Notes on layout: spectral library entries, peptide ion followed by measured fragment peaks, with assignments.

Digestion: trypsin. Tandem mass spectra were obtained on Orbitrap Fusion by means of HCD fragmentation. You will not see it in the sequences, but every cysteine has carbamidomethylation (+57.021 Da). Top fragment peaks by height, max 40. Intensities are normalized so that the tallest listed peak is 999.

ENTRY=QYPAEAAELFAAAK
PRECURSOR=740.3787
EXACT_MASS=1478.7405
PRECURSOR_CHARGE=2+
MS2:
126.091 ... 347, 129.102 ... 282 (y1-H2O), 130.086 ... 125 (y1-NH3), 133.085 ... 229, 136.075 ... 595 (Y immonium), 141.101 ... 223 (internal PA-CO),
147.112 ... 237 (y1), 169.096 ... 336 (internal PA), 171.075 ... 146, 171.112 ... 123, 175.118 ... 295, 201.122 ... 252 (y2-NH3),
215.138 ... 139, 218.149 ... 145 (y2), 219.112 ... 122 (internal FA), 246.122 ... 476, 247.106 ... 745, 264.133 ... 999 (a2),
274.117 ... 295 (b2-H2O), 289.185 ... 139 (y3), 292.127 ... 207 (b2), 298.138 ... 495 (internal PAE), 360.222 ... 129 (y4), 369.175 ... 225 (internal PAEA),
372.153 ... 169 (b3-NH3), 418.206 ... 159, 435.233 ... 264, 507.290 ... 168 (y5), 569.254 ... 138 (internal PAEAAE), 594.814 ... 157 (y12++),
749.415 ... 130 (y7), 752.405 ... 441, 820.452 ... 243 (y8), 823.442 ... 171, 891.488 ... 274 (y9), 1020.526 ... 337 (y10),
1038.531 ... 257, 1059.470 ... 171, 1091.566 ... 176 (y11), 1188.619 ... 490 (y12)
//
Chance of being right: 99%

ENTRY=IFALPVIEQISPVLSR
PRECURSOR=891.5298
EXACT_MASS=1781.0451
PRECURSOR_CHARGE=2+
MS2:
147.113 ... 174, 159.092 ... 121, 169.133 ... 168 (internal PV-CO), 173.464 ... 999, 175.119 ... 143 (y1), 183.149 ... 127 (internal LP-CO),
197.128 ... 210 (internal PV), 201.123 ... 132 (internal IS), 204.086 ... 230, 211.144 ... 86 (internal LP), 215.139 ... 113 (internal IE-CO), 226.118 ... 92,
229.154 ... 117, 233.165 ... 277 (a2), 243.134 ... 103 (internal IE), 261.160 ... 500 (b2), 263.139 ... 374, 284.160 ... 146 (internal SPV),
310.212 ... 132 (internal LPV), 326.172 ... 111, 332.197 ... 727 (b3), 571.357 ... 133 (y5), 648.328 ... 84, 658.387 ... 232 (y6),
669.393 ... 112 (y12++), 771.400 ... 97, 798.395 ... 117, 799.399 ... 183, 899.529 ... 83 (y8), 924.477 ... 117,
933.438 ... 98, 1009.537 ... 89, 1021.410 ... 138, 1021.529 ... 99, 1028.571 ... 216 (y9), 1037.550 ... 89,
1208.609 ... 90, 1255.624 ... 145, 1337.779 ... 849 (y12), 1384.689 ... 106
//
Chance of being right: 99%

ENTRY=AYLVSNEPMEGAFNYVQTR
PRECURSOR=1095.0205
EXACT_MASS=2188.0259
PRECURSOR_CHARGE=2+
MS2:
173.463 ... 365, 175.119 ... 80 (y1), 185.164 ... 45 (internal LV-CO), 202.082 ... 39 (internal SN), 207.112 ... 196 (a2), 213.160 ... 37 (internal LV),
215.139 ... 34, 235.107 ... 359 (b2), 244.093 ... 39 (internal NE), 276.166 ... 75 (y2), 277.154 ... 43 (internal YL), 303.170 ... 46,
331.125 ... 51 (internal SNE), 348.192 ... 444 (b3), 358.143 ... 37 (internal EPM), 404.225 ... 117 (y3), 430.192 ... 43 (internal VSNE), 447.260 ... 67 (b4),
503.294 ... 83 (y4), 666.357 ... 60 (y5), 706.835 ... 52 (y12++), 707.335 ... 71 (y12++ isotope), 777.377 ... 116 (b7), 780.399 ... 83 (y6),
927.466 ... 99 (y7), 998.510 ... 61 (y8), 999.500 ... 48, 1055.526 ... 282 (y9), 1184.567 ... 124 (y10), 1315.609 ... 58 (y11),
1335.633 ... 40, 1394.657 ... 35 (y12-H2O), 1395.645 ... 58 (y12-NH3), 1412.661 ... 999 (y12), 1541.701 ... 100 (y13), 1655.747 ... 94 (y14),
1726.785 ... 45, 1742.782 ... 211 (y15), 1743.783 ... 252 (y15 isotope), 1842.838 ... 44
//
Chance of being right: 99%